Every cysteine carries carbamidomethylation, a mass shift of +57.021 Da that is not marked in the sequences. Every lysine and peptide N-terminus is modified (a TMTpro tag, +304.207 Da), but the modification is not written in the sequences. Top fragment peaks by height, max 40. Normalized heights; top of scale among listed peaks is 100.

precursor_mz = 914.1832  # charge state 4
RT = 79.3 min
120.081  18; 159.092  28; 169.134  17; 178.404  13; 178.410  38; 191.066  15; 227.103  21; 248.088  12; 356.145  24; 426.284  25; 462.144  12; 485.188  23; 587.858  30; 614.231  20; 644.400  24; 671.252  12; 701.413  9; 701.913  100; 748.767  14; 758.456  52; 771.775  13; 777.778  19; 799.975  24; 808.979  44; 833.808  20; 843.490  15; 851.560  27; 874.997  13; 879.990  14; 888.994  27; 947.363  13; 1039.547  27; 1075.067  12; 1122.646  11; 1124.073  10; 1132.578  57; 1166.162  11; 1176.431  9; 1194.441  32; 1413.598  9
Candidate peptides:
* NKPPEIDITCWDADPVPEEEEGFEGGD - 0.99
Error: +0.7 ppm; Peptide ends: one end was not made by the enzyme; Order not fixed by the main ion series: N1-K2, P3-E5, W11-D12, P15-V16, P17-E24, G26-D27
Matched peaks: [(191.066, "y2"), (248.088, "y3"), (1194.441, "y11"), (851.560, "b2"), (426.284, "b2++"), (587.858, "b5++"), (644.400, "b6++"), (701.913, "b7++"), (758.456, "b8++"), (808.979, "b9++"), (888.994, "b10++"), (1039.547, "b12++"), (1075.067, "b13++"), (1132.578, "b14++"), (1176.431, "y11-H2O"), (799.975, "b9-H2O++"), (879.990, "b10-H2O++"), (1124.073, "b14-NH3++"), (227.103, "internal-PE"), (356.145, "internal-PEE"), (462.144, "internal-CWD"), (485.188, "internal-PEEE"), (614.231, "internal-PEEEE"), (671.252, "internal-PEEEEG"), (120.081, "Imm-F"), (159.092, "Imm-W")]

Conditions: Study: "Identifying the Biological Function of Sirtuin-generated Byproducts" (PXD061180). The biological source of the sample is Homo sapiens. Conditions of this sample: strain: HCT116; material: cell lysate; extract: soluble fraction after 48-58 °C heat gradient; multiplexed treatments: water control, O-acetyl-ADP-ribose, ADP-ribose, nicotinamide, NAD, AMP (1 mM each). Enzyme used for proteolysis: trypsin. Mass spectrometer Orbitrap Fusion Lumos, fragmentation HCD.